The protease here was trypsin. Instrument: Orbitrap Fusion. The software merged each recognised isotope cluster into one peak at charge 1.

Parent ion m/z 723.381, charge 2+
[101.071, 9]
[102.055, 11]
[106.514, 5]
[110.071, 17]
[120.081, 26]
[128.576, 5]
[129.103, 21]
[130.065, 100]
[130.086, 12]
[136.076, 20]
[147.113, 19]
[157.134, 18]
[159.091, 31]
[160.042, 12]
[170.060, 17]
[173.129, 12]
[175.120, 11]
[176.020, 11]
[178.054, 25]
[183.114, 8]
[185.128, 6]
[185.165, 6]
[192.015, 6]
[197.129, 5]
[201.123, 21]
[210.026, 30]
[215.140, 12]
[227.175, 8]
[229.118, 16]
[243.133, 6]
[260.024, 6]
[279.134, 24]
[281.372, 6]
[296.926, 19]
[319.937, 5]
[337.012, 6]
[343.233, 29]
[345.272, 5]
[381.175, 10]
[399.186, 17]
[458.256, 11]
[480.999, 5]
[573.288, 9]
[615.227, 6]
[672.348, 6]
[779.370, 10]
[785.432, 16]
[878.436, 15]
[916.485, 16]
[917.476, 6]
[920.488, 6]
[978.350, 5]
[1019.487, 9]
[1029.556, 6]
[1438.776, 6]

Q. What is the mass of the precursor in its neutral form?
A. Mass (neutral) 1444.747 Da, computed as (m/z − 1.00728) × 2.

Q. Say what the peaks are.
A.
- y1 +K, 147.113
- y3 +PV, 343.233
- y4 +D, 458.256
- y5 +D, 573.288
- y6 +V, 672.348
- y7 +L, 785.432
- y8 +M, 916.485
- y9 +I, 1029.556
- b2 +LD, 229.118
- y1-H2O, 129.103
- y1-NH3, 130.086
- b4-H2O, 399.186
- a2, 201.123

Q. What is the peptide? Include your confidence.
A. LDSTIMLVDDPVK
Conf.: 0.99

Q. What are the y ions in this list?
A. y1, y3, y4, y5, y6, y7, y8 and y9.

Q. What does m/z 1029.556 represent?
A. The identity of the m/z 1029.556 peak is y9: the last 9 residues (IMLVDDPVK), charge 1+.

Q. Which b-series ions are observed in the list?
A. b2.